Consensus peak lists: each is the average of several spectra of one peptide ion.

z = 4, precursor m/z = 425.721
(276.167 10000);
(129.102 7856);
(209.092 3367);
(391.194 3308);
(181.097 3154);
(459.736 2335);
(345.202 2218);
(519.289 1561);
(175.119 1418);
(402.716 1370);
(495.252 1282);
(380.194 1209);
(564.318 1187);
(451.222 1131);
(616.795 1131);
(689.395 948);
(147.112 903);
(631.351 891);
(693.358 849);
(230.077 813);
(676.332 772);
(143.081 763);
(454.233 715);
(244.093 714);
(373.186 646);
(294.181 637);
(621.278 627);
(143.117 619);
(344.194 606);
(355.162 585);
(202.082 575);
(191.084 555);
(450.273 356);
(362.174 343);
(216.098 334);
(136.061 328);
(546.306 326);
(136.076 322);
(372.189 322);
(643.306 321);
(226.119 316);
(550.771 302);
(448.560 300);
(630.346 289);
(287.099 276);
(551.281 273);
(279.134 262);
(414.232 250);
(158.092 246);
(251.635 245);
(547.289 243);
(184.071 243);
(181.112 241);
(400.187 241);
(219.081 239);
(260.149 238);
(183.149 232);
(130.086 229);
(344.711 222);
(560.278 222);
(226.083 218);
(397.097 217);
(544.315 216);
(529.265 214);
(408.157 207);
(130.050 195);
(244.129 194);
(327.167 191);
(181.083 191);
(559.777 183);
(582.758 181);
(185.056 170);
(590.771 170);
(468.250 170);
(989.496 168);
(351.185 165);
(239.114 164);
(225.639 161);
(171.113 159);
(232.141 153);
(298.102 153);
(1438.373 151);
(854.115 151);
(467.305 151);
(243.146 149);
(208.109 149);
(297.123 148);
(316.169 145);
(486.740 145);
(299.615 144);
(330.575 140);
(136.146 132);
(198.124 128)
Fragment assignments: y1 at 175.119, y2 at 276.167, y3 at 391.194, y4 at 519.289, y4++ at 260.149, y6 at 689.395, y6++ at 345.202, y7++ at 402.716, y8++ at 459.736, y9 at 989.496, y9++ at 495.252, y10++ at 559.777, y11++ at 616.795, y12+++ at 454.233, y1-NH3 at 158.092, y3-H2O at 373.186, y4-NH3++ at 251.635, y8-NH3++ at 451.222, y9-NH3++ at 486.740, y10-H2O++ at 550.771, b2-H2O at 209.092, b4-H2O at 450.273, b4-H2O++ at 225.639, b5-H2O at 564.318, b6-H2O at 693.358, GL-CO internal at 143.117, GL internal at 171.113, NN(deam)-CO internal at 202.082, NE-CO internal at 216.098, NE-H2O internal at 226.083, NN(deam) internal at 230.077, KN internal at 243.146, NE internal at 244.093, KN(deam) internal at 244.129, NN(deam)G internal at 287.099, KNE internal at 372.189, NN(deam)GL internal at 400.187, N(deam)GLK internal at 414.232, y10-H2O++ iso1 at 551.281, y10++ iso1 at 560.278
Leading candidate: EPIKNEANN(deam)GLKN(deam)TR (0.98)
Modifications: deamidation on N9 and deamidation on N13 | Intensity explained: 60% | Taxon: Escherichia coli | Stretches of unproven order: E1-I3, G10-L11

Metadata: The sample was prepared from Escherichia coli. MS2 fragmentation method: HCD.